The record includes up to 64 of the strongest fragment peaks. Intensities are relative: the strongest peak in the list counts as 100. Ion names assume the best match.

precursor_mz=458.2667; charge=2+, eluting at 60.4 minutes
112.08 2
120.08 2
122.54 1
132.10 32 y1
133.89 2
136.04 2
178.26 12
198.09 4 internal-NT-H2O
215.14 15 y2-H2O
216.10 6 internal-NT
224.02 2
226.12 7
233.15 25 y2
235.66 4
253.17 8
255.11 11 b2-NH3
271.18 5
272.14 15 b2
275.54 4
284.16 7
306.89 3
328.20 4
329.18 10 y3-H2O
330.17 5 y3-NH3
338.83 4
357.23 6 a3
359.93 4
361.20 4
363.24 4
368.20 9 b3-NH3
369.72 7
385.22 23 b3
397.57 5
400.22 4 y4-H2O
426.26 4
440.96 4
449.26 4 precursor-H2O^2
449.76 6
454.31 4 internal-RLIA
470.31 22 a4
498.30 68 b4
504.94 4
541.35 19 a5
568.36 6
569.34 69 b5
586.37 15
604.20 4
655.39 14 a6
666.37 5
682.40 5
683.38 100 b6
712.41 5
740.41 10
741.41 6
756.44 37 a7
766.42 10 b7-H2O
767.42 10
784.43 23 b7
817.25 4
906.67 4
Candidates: {"DRLIANTL": "98%"}
Mods: none
Chemical formula: C39H70N12O13
Theoretical neutral mass: 914.5185 Da
Mass error: +0.3 ppm
Bonds covered: 6 of 7
From protein: Cap-specific mRNA (nucleoside-2'-O-)-methyltransferase 2 (CMTR2, Q8IYT2)
Position in protein: 190-197
Neutral mass: 914.519 Da
Order taken from the database: D1-R2

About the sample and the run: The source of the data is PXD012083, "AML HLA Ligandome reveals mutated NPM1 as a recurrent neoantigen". The sample derives from Homo sapiens. Sample details: clinical group: acute myeloid leukemia; extract: HLA-bound peptides (immunoprecipitation). The workflow contained no protease digestion step. Peptides were fragmented with HCD.